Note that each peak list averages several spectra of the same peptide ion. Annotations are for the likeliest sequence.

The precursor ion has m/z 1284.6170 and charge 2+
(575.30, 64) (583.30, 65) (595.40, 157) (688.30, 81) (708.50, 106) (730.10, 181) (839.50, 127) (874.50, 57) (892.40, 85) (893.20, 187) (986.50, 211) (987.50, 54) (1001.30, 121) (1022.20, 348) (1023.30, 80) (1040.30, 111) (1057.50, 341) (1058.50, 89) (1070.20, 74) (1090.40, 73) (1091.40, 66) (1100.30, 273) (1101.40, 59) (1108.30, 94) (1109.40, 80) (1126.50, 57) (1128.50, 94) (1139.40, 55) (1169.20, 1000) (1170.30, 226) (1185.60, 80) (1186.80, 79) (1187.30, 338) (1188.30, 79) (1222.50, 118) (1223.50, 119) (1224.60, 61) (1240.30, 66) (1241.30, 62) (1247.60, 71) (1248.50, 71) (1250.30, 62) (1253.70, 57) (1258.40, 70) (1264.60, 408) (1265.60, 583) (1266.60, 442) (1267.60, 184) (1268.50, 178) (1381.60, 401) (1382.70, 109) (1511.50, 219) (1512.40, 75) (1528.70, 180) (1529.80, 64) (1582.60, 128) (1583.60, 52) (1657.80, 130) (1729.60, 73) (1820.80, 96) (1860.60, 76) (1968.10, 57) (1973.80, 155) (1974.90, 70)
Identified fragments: b5-H2O (583.30), y5 (595.40), y6 (708.50), b6-H2O (730.10), y7 (839.50), b7-H2O (893.20), y8 (986.50), y8 M+1 (987.50), b8 (1040.30), y9 (1057.50), y9 M+1 (1058.50), y10 (1128.50), y11 (1185.60), b9 (1187.30), b9 M+1 (1188.30), a10 (1258.40), y12-NH3 (1265.60), y12-NH3 M+1 (1266.60), y13 (1381.60), y13 M+1 (1382.70), b13 (1511.50), b13 M+1 (1512.40), y14 (1528.70), y14 M+1 (1529.80), b14 (1582.60), b14 M+1 (1583.60), y15 (1657.80), b15 (1729.60), y16 (1820.80), b16 (1860.60), y17 (1968.10), b17 (1973.80), b17 M+1 (1974.90)
Proposed peptides:
1. SVVEWFYEFVPGAAFMLGFSER	0.99
Modifications: none
Elemental formula: C124H170N26O32S
Bonds covered: 12 of 21
Source protein: Vitellogenin-2 (VTG2, P02845)
Residues: 1483-1504
Organism: Gallus gallus

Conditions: Taxonomy: Gallus gallus. Fragmentation method: CID. Fragments were measured at unit resolution, so match them within 0.5 m/z.